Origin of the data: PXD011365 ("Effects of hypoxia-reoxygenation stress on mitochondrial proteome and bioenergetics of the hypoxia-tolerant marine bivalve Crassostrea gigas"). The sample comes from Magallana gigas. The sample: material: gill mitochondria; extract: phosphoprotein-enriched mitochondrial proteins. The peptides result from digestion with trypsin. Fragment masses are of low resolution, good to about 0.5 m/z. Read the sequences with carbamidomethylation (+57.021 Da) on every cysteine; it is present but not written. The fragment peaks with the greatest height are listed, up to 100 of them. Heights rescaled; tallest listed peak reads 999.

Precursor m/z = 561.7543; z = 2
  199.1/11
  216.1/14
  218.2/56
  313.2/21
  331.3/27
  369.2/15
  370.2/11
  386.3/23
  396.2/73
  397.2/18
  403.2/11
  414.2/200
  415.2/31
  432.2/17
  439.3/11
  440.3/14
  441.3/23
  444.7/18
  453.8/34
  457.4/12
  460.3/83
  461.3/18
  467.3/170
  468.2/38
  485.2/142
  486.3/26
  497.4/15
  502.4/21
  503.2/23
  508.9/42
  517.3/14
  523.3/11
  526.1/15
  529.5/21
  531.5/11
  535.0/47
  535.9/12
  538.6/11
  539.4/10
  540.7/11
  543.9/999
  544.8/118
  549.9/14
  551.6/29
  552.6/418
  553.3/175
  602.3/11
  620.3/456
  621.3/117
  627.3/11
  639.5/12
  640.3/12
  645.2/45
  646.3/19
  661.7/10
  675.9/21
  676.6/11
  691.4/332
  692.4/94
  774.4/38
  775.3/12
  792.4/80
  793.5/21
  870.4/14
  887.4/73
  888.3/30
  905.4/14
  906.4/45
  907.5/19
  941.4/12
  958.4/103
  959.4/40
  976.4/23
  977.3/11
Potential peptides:
#1 ESNTACELAK (good, 90%)
Molecular formula: C44H75N13O19S; Theoretical neutral mass: 1121.5023 Da; Precursor error: -7.3 ppm; Share of listed intensity explained: 48%; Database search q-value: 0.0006; Observed mass: 1121.494 Da; Order not fixed by the main ion series: E1-S2, N3-T4, A9-K10
Assignments: 218.2 = y2, 313.2 = b3-H2O, 331.3 = y3, 414.2 = b4-H2O, 453.8 = y8²⁺, 460.3 = y4, 461.3 = y4 isotope, 485.2 = b5-H2O, 503.2 = b5, 552.6 = parent-H2O²⁺, 620.3 = y5, 621.3 = y5 isotope, 645.2 = b6-H2O, 691.4 = y6, 692.4 = y6 isotope, 887.4 = b8-H2O, 906.4 = y8, 907.5 = y8 isotope, 958.4 = b9-H2O